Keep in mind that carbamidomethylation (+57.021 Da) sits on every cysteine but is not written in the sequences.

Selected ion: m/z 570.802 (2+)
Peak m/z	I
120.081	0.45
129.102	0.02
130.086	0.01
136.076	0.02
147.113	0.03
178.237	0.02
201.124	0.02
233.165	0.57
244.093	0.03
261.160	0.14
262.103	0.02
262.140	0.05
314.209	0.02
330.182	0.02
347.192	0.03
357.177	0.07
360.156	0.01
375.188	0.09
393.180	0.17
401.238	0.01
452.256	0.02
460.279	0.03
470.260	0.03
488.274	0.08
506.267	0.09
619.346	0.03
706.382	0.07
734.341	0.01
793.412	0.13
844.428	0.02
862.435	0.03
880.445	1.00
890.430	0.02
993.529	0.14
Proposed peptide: FLSSSLIMDK
Confidence: confident, 99%
Could also be: none close
Modified residues: none
Molecular formula: C51H85N11O16S
Calculated mass: 1139.5896 Da
Protein: RNA exonuclease 4 (LOC113492267, A0A7E5VB45)
Protein positions: 79-88
Organism: Trichoplusia ni
Annotation: y1 = 147.113, y2 = 262.140, y3 = 393.180, y4 = 506.267, y5 = 619.346, y6 = 706.382, y7 = 793.412, y8 = 880.445, y9 = 993.529, b2 = 261.160, y1-H2O = 129.102, y1-NH3 = 130.086, y8-H2O = 862.435, b3-H2O = 330.182, a2 = 233.165, internal-LS = 201.124, internal-SSS-H2O = 244.093, internal-SSS = 262.103, internal-SLI = 314.209, internal-IMD = 360.156, internal-LSSS = 375.188, internal-SSLI = 401.238, Imm-F = 120.081

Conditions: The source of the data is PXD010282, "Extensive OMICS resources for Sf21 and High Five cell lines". The study covers Spodoptera frugiperda and Trichoplusia ni. The sample: strain: High Five; material: cells; extract: tryptic peptides, high pH reversed-phase prefractionated; method: MaxQuant Andromeda peak list, HCD FTMS. The protease used was trypsin. Note that fragments of known charge are reported as if singly charged.